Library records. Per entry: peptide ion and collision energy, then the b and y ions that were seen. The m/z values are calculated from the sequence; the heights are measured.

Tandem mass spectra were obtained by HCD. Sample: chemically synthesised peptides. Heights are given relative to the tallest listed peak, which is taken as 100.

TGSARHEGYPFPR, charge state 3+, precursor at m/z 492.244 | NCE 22
159.0764 10 b2
175.1190 1 y1
246.1084 1 b3
258.6501 36 y4 2+
272.1717 5 y2
305.6564 7 b6 2+
340.1818 2 y5 2+
370.1777 24 b7 2+
398.6884 22 b8 2+
419.2401 5 y3
480.2201 100 b9 2+
516.2929 96 y4
528.7465 3 b10 2+
579.7938 4 y9 2+
602.2807 3 b11 2+
610.3056 11 b6
615.3123 12 y10 2+
658.8284 50 y11 2+
679.3562 4 y5
687.3391 34 y12 2+
736.3777 16 y6
796.3696 5 b8
865.4203 4 y7
959.4330 16 b9

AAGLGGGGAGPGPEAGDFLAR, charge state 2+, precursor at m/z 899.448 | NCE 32
143.0815 8 b2
175.1190 18 y1
200.1030 43 b3
246.1561 14 y2
313.1870 5 b4
359.2401 10 y3
370.2085 4 b5
427.2299 3 b6
484.2514 3 b7
506.3085 51 y4
516.7591 3 y10 2+
541.2729 10 b8
565.2855 39 y11 2+
593.7962 25 y12 2+
612.3100 7 b9
621.3355 6 y5
629.3148 2 y13 2+
657.8255 1 y14 2+
669.3315 6 b10
678.3569 29 y6
686.3362 2 y15 2+
714.8469 2 y16 2+
743.3577 5 y17 2+
749.3940 33 y7
766.3842 1 b11
799.8997 2 y18 2+
823.4057 2 b12
828.4105 2 y19 2+
878.4366 6 y8
975.4894 43 y9
1032.5109 27 y10
1129.5636 100 y11
1186.5851 94 y12
1257.6222 24 y13
1314.6437 22 y14
1371.6652 20 y15
1428.6866 23 y16
1485.7081 53 y17
1655.8136 1 y19

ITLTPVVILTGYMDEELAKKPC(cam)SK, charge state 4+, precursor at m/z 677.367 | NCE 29
147.1128 5 y1
215.1390 29 b2
234.1448 2 y2
328.2231 2 b3
394.1755 2 y3
429.2708 6 b4
491.2282 18 y4
526.3235 3 b5
530.7946 2 y9 2+
533.5900 2 y13 3+
552.5971 2 y14 3+
586.2797 5 y15 3+
619.3232 7 y5
623.9744 2 y16 3+
625.3920 14 b6
652.8294 9 y11 2+
718.3496 13 y12 2+
724.4603 33 b7
747.4182 3 y6
760.0656 18 y20 3+
793.7481 5 y21 3+
799.8813 24 y13 2+
818.4553 8 y7
828.3920 83 y14 2+
837.5444 21 b8
878.9158 100 y15 2+
931.5394 5 y8
935.4579 43 y16 2+
991.9999 19 y17 2+
1041.5342 8 y18 2+
1060.5819 3 y9
1139.5947 6 y20 2+
1189.6245 2 y10
1304.6515 2 y11

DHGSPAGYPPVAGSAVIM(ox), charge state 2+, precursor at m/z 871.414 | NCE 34
166.0532 60 y1
253.0931 8 b2
279.1373 54 y2
310.1146 6 b3
378.2057 6 y3
397.1466 20 b4
441.6907 15 b9 2+
490.2170 6 b10 2+
539.7513 12 b11 2+
565.2365 5 b6
575.2698 12 b12 2+
593.2963 3 y6
603.7805 9 b13 2+
622.2579 11 b7
664.3334 3 y7
682.8151 3 b15 2+
785.3213 100 b8
882.3741 8 b9
957.5074 18 y10
1078.4952 18 b11
1149.5323 4 b12
1364.6229 6 b15

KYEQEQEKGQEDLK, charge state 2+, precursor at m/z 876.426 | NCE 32
147.1128 36 y1
260.1969 100 y2
292.1656 17 b2
375.2238 34 y3
421.2082 26 b3
504.2664 18 y4
549.2667 11 b4
632.3250 15 y5
678.3093 30 b5
689.3464 79 y6
730.8468 46 y12 2+
746.8312 58 b12 2+
803.3732 30 b13 2+
806.3679 23 b6
812.3785 55 y13 2+
817.4414 38 y7
935.4105 31 b7
946.4840 24 y8
1063.5055 32 b8
1074.5426 15 y9
1203.5852 27 y10
1377.6281 21 b11
1460.6864 22 y12
1492.6550 60 b12
1623.7496 14 y13